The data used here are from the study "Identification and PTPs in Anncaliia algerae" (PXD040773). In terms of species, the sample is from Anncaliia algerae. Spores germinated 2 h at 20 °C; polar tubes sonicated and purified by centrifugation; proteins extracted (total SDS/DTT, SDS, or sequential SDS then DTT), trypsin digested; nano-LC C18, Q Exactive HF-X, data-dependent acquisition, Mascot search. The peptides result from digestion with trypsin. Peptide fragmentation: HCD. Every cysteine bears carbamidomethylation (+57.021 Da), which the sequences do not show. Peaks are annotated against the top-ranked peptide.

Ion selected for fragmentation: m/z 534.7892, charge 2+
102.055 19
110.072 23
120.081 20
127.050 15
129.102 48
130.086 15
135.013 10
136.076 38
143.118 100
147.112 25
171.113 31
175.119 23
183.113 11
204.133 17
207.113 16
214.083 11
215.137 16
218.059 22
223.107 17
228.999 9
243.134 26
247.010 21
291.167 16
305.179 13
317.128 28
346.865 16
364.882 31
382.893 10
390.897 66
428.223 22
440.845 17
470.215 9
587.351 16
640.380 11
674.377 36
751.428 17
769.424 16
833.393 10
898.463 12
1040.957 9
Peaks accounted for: 147.112 [y1], 204.133 [y2], 291.167 [y3], 428.223 [y4], 640.380 [y6], 769.424 [y7], 898.463 [y8], 171.113 [b2], 129.102 [y1-H2O], 130.086 [y1-NH3], 143.118 [a2], 102.055 [immonium E], 110.072 [immonium H]
Possible identities:
- GLEELVHSGK	very high, 99%
Modified residues: none | Formula: C46H77N13O16 | Calculated monoisotopic mass: 1067.5611 Da | Precursor error: +2.5 ppm | Intensity explained: 40% | Cleavages seen: 7 of 9 | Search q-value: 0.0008 | Protein's organism: Anncaliia algerae | Order taken from the database: G1-L2, L5-V6